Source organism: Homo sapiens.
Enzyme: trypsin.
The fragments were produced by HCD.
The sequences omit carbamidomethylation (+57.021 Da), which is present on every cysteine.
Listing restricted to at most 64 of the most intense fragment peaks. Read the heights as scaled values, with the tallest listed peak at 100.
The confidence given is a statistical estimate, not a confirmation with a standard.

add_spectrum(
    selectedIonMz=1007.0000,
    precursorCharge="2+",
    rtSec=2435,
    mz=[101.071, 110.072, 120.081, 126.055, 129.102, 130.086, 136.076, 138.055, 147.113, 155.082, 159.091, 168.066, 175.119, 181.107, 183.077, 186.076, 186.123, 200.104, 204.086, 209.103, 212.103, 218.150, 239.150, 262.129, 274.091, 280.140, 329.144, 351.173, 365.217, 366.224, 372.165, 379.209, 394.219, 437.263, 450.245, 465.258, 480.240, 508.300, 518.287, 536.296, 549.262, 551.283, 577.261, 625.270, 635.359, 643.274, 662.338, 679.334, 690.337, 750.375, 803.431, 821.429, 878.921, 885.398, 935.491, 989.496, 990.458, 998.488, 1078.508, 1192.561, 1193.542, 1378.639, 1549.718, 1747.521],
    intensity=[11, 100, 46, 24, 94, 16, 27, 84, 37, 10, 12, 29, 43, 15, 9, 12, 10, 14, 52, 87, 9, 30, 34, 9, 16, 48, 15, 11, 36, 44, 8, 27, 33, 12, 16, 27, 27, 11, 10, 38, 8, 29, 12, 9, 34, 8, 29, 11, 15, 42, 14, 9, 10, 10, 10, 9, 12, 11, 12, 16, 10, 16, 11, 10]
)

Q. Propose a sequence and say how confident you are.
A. GKAHAAVWNAQEAQADFAK
Probability: 99%
Runners-up: none found

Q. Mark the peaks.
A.
- 101.07: imm(Q)
- 110.07: imm(H)
- 120.08: imm(F)
- 129.10: y1-H2O
- 130.09: y1-NH3
- 147.11: y1
- 159.09: imm(W)
- 181.11: int AH-CO
- 186.12: b2
- 200.10: int AQ
- 209.10: int AH
- 218.15: y2
- 239.15: b3-H2O
- 280.14: int AHA
- 329.14: int AQE
- 365.22: y3
- 366.22: a4
- 372.17: int WNA
- 379.21: int HAAV
- 394.22: b4
- 437.26: a5
- 465.26: b5
- 480.24: y4
- 508.30: a6
- 518.29: b6-H2O
- 536.30: b6
- 551.28: y5
- 635.36: b7
- 679.33: y6
- 750.38: y7
- 803.43: b8-H2O
- 821.43: b8
- 878.92: y16++
- 935.49: b9
- 989.50: b10-NH3
- 990.46: y9-NH3
- 998.49: parent-NH3++
- 1078.51: y10
- 1192.56: y11
- 1378.64: y12

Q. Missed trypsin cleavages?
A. 1, namely after K2.